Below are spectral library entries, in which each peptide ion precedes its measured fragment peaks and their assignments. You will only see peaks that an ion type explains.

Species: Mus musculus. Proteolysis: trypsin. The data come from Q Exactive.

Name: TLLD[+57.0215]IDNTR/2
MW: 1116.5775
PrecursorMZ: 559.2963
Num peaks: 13
86.097 68 immonium L/I
88.040 3 immonium D
158.092 2 y1-NH3
175.119 10 y1
187.144 100 a2
215.139 40 b2
276.168 2 y2
286.140 14 internal-LD[+57.0215]
390.207 14 y3
505.236 13 y4
618.321 19 y5
790.370 26 y6
903.453 21 y7
Match probability: 90%